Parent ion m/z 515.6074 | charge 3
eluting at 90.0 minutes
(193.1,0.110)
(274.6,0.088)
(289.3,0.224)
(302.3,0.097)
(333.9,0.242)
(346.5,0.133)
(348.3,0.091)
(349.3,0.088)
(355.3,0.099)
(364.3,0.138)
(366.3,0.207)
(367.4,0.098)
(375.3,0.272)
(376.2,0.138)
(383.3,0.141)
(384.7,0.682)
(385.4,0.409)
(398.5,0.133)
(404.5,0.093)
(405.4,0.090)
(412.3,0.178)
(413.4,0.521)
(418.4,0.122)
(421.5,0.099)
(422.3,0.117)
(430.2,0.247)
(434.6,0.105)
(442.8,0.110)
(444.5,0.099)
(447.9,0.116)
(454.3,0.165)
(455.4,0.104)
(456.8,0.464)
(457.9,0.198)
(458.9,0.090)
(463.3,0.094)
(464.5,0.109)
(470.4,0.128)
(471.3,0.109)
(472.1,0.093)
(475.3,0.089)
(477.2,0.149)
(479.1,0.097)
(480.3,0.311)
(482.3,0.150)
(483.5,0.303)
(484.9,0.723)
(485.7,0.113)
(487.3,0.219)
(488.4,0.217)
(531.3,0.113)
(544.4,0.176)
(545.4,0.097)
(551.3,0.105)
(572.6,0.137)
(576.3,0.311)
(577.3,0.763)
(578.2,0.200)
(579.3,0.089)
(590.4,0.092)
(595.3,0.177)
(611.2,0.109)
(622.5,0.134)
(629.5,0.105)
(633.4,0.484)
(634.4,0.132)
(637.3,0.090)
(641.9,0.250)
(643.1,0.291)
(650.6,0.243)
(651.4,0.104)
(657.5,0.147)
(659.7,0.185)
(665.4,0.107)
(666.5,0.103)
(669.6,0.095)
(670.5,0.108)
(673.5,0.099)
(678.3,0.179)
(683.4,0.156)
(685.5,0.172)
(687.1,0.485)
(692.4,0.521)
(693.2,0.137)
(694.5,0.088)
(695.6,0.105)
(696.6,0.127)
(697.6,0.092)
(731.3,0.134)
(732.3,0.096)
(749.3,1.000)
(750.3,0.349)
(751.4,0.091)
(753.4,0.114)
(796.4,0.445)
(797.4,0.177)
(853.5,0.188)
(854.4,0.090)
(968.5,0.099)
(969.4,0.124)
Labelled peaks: 430.2 = y3 +QM[+15.9949]K[+8.0142], 577.3 = y4 +F, 692.4 = y5 +D, 749.3 = y6 +G, 375.3 = y6 2+, 456.8 = y7 2+ +Y, 969.4 = y8 +G, 364.3 = b3 +LLH, 477.2 = b4 +I, 576.3 = b5 +V, 633.4 = b6 +G, 796.4 = b7 +Y, 853.5 = b8 +G, 968.5 = b9 +D, 484.9 = b9 2+, 622.5 = b11 2+ +FQ, 687.1 = b12-H2O 2+, 578.2 = y4 isotope, 634.4 = b6 isotope, 693.2 = y5 isotope, 750.3 = y6 isotope, 797.4 = b7 isotope, 854.4 = b8 isotope
Ranked matches: {"LLHIVGYGDFQM[+15.9949]K[+8.0142]": "99%"}
Modified residues: oxidation on M12 and a heavy SILAC label on K13; Monoisotopic mass: 1543.7948 Da; Explained intensity: 40%; Bonds covered: 9 of 12; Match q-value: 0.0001; Measured neutral mass: 1543.800 Da; Order taken from the database: L1-H3, M12-K13

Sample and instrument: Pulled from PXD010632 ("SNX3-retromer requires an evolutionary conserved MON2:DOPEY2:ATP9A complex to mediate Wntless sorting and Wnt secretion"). The sample was prepared from Homo sapiens. Recorded for this sample: strain: RPE-1; material: cell lysate; extract: GFP nanotrap immunoprecipitation; silac channels: GFP (light), GFP-SNX3 (medium), GFP-SNX12 (heavy). The peptides result from digestion with trypsin. Tandem mass spectra were obtained on LTQ Orbitrap Velos by means of CID fragmentation. Fragments were measured at unit resolution, so match them within 0.5 m/z.